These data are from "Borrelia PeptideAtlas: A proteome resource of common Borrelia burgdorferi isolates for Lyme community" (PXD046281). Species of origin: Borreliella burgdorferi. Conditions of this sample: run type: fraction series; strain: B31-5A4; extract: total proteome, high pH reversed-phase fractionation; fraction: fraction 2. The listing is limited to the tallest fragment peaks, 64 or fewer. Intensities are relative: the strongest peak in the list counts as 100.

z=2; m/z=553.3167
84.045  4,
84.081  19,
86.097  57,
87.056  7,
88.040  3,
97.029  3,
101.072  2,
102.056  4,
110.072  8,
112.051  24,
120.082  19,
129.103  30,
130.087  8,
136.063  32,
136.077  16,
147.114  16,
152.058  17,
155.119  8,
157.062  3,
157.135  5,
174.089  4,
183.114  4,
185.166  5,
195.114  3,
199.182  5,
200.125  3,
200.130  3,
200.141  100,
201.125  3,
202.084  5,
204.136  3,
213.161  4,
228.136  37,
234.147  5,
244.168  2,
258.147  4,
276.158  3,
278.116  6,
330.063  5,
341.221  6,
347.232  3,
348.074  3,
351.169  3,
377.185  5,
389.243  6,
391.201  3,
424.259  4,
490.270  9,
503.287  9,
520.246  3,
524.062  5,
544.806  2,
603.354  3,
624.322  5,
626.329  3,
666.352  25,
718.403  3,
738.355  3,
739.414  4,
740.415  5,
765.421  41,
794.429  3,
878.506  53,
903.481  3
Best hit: VQVLYQN(+0.98)LK (prob. 0.50) / VQLVYQN(+0.98)LK (prob. 0.30) / VQVLYQ(+0.98)NLK (prob. 0.15)
Neutral mass: 1104.619 Da
Interpreted peaks, assuming the first:
147.114  y1
503.287  y4
666.352  y5
878.506  y7
228.136  b2
603.354  b5
129.103  y1-H2O
130.087  y1-NH3
200.141  a2
544.806  prec-NH3 2+
185.166  int(VL-CO)
213.161  int(VL)
341.221  int(QVL)
520.246  int(LYQN(+0.98))
84.045  Q-NH3 immonium
84.081  K-NH3 immonium
86.097  L/I immonium
101.072  Q immonium
136.077  Y immonium